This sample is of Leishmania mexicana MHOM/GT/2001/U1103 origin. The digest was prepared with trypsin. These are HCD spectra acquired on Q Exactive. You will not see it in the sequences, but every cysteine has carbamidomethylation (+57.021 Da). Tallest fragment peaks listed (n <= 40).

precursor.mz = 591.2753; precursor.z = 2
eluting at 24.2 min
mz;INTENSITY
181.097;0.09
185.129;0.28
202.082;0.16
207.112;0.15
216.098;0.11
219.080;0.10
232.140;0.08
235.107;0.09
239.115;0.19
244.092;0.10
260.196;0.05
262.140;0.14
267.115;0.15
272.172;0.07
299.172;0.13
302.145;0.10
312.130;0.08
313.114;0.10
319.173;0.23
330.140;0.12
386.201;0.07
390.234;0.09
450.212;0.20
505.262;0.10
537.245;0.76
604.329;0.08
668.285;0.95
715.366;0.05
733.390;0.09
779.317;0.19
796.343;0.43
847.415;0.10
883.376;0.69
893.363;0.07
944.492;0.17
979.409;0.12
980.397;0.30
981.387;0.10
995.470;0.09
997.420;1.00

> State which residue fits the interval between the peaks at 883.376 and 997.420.
The gap is 114.044, which matches asparagine (N), residue mass 114.043.

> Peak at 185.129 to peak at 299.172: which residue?
A residue mass of 114.043, that of asparagine (N), matches the observed gap of 114.043.

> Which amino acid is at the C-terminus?
R, arginine.

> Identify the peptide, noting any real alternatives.
AINSQMSMSGR (99%)

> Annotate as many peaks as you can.
mz,ion
185.129,b2
202.082,int. NS
216.098,int. SQ
219.080,int. MS
232.140,y2
299.172,b3
302.145,y3-NH3
312.130,int. NSQ-H2O
319.173,y3
330.140,int. NSQ
386.201,b4
450.212,y4
537.245,y5
668.285,y6
779.317,y7-NH3
796.343,y7
883.376,y8
979.409,y9-H2O
980.397,y9-NH3
997.420,y9

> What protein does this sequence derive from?
Histone H2B (LMXM_09_1340, E9AMY6), residues 31 to 41.

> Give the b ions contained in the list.
b2, b3 and b4.

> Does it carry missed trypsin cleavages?
No site was missed.